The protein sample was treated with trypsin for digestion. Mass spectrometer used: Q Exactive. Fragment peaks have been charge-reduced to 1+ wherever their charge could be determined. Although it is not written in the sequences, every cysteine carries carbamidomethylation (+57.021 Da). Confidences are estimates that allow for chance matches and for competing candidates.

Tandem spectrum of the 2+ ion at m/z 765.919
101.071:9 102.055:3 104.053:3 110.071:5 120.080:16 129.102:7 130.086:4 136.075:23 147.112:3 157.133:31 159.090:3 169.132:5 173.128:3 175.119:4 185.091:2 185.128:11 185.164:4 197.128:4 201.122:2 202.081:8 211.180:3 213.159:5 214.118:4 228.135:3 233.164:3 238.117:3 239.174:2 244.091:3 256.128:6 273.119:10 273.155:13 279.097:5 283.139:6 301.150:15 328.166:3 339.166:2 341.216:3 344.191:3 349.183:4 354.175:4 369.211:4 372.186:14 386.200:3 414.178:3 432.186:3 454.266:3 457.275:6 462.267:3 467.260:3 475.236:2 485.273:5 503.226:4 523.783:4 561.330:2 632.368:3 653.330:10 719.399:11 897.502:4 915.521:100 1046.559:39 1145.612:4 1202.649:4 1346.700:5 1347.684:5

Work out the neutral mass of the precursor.
Evaluating 2 × (m/z − 1.00728) gives 1529.823 Da.

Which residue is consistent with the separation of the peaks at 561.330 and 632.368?
For a gap of 71.038, the match is alanine (A), with residue mass 71.037.

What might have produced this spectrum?
AISGGVMPVSAVLSSR
ID confidence: 0.99
Competing matches: none

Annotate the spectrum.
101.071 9 ?
102.055 3 ?
104.053 3 immonium M
110.071 5 ?
120.080 16 ?
129.102 7 ?
130.086 4 ?
136.075 23 ?
147.112 3 ?
157.133 31 a2
159.090 3 ?
169.132 5 PV-CO internal
173.128 3 IS-CO internal
175.119 4 y1
185.091 2 ?
185.128 11 b2
185.164 4 VL-CO internal
197.128 4 PV internal
201.122 2 IS internal
202.081 8 SGG internal
211.180 3 ?
213.159 5 VL internal
214.118 4 GGV internal
228.135 3 ?
233.164 3 ?
238.117 3 ?
239.174 2 ?
244.091 3 ?
256.128 6 ?
273.119 10 ?
273.155 13 ?
279.097 5 ?
283.139 6 ?
301.150 15 SGGV internal
328.166 3 VMP internal
339.166 2 ?
341.216 3 ?
344.191 3 ?
349.183 4 y3
354.175 4 ?
369.211 4 ?
372.186 14 ?
386.200 3 b5
414.178 3 ?
432.186 3 ?
454.266 3 PVSAV internal
457.275 6 a6
462.267 3 y4
467.260 3 b6-H2O
475.236 2 ?
485.273 5 b6
503.226 4 ?
523.783 4 y10++
561.330 2 y5
632.368 3 y6
653.330 10 ?
719.399 11 y7
897.502 4 y9-H2O
915.521 100 y9
1046.559 39 y10
1145.612 4 ?
1202.649 4 y12
1346.700 5 y14
1347.684 5 ?

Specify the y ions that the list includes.
y1, y3, y4, y5, y6, y7, y9, y10, y12 and y14.

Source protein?
Ornithine aminotransferase (DASC09_019330, A0AAV5QID6, Saccharomycopsis crataegensis), residues 275 to 290.